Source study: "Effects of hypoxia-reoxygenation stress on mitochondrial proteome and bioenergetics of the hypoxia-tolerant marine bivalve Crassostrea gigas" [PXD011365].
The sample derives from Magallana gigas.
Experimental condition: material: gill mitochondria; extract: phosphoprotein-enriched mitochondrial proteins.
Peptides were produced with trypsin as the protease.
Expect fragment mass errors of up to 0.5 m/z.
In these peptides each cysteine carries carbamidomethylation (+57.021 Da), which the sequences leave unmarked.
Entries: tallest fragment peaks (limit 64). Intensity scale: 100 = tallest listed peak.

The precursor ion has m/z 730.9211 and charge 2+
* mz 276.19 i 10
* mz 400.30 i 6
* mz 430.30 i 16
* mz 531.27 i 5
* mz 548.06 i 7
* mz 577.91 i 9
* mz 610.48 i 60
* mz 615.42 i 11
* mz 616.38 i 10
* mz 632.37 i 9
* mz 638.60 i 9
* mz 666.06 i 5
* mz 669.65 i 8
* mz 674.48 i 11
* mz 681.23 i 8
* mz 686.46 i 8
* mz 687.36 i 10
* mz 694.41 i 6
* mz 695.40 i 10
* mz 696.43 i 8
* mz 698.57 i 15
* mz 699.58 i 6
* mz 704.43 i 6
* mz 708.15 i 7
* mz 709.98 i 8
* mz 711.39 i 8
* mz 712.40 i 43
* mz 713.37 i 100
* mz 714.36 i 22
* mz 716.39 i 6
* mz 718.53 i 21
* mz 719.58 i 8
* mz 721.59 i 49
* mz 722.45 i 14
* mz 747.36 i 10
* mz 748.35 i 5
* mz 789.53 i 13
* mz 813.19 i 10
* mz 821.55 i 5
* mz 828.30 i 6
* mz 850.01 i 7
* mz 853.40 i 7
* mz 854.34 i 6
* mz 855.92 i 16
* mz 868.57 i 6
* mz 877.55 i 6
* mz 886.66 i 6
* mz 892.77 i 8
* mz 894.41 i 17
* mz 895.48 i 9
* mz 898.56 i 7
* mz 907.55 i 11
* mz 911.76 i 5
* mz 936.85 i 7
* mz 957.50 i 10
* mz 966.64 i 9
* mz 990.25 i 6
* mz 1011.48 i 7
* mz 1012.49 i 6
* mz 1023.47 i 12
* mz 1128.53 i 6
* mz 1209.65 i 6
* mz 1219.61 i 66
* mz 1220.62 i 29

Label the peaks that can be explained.
y7	853.40
y8	966.64
y9	1023.47
y11	1219.61
y11^2	610.48
y12^2	674.48
b8	886.66
b8-H2O	868.57
precursor-H2O^2	721.59
y11 M+1	1220.62

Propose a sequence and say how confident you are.
1. IKPVGLYDDLTVK	99%

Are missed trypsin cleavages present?
It has none.

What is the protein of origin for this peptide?
Integrin beta (A0A8W8M579), residues 1011 to 1023 (not unique: other genes encoding it, 3).